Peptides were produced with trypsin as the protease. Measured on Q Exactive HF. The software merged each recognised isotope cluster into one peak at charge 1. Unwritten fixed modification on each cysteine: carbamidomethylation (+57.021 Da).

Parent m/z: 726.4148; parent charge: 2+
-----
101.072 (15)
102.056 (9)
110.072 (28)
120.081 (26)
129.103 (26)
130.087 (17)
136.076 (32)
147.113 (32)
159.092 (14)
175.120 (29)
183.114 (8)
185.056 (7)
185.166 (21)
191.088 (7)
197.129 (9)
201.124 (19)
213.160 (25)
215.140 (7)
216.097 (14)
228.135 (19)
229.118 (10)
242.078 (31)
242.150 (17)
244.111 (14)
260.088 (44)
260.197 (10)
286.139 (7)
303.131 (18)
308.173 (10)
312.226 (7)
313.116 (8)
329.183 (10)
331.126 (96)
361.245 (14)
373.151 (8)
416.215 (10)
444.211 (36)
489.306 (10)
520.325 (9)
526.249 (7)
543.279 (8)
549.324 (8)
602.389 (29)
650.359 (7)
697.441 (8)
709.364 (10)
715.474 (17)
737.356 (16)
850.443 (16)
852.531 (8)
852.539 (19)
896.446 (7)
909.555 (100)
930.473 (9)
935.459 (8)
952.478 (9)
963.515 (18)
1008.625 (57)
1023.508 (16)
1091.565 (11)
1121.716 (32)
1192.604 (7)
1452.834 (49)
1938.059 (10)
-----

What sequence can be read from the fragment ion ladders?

The precursor ion (m/z 726.4148, charge 2+) has a neutral mass of 1450.815 Da.

Reading the y ions from the C-terminus, with water plus a proton (19.018) as the start:
y1 147.113: +128.095 = K
y2 260.197: +113.084 = L/I
y3 361.245: +101.048 = T
y4 489.306: +128.061 = Q
y5 602.389: +113.083 = L/I
y6 715.474: +113.085 = L/I
y7 852.531: +137.057 = H
y8 909.555: +57.024 = G
y9 1008.625: +99.070 = V
y10 1121.716: +113.091 = L/I
Mass difference, last y ion to MH+: 330.11 = a gap, not read here

The b-ion series, read from the N-terminus, with a start of 1.007 (one proton):
b ion 260.088: +259.081 = a gap that fits C(+57.02) + V, or M + Q (order open)
b ion 331.126: +71.038 = A
b ion 444.211: +113.085 = L/I
b ion 543.279: +99.068 = V
b ion 737.356: +194.077 = a gap that fits G + H (order open)
b ion 850.443: +113.087 = L/I

The steps fix [gap 259.081]ALVGHLLQTLK, where a mass stands for residues that they leave open. Leu and Ile weigh the same, so both are written L.

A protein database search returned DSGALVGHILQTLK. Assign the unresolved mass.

- DSG: calculated 259.080, observed 259.081
Its calculated mass is 1450.814 Da, and the precursor gives 1450.815.

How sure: 0.99
Fragment matches: 909.56 [y8+], 331.13 [b4+], 1008.63 [y9+], 260.09 [b3+], 444.21 [b5+], 147.11 [y1+], 1121.72 [y10+], 242.08 [b3-H2O+], 602.39 [y5+], 110.07 [immonium H], 129.10 [y1-H2O+], 213.16 [int. LV], 185.17 [int. LV-CO], 303.13 [a4+], 242.15 [int. LQ], 715.47 [y6+], 130.09 [y1-NH3+], 850.44 [b9+], 737.36 [b8+], 101.07 [immonium Q], 216.10 [int. SGA], 361.25 [y3+], 416.22 [a5+], 329.18 [int. SGAL], 489.31 [y4+], 308.17 [int. GHI], 260.20 [y2+], 709.36 [a8+], 197.13 [int. TL-H2O], 852.53 [y7+], 543.28 [b6+], 313.12 [b4-H2O+], 215.14 [int. TL], 185.06 [b2-H2O+]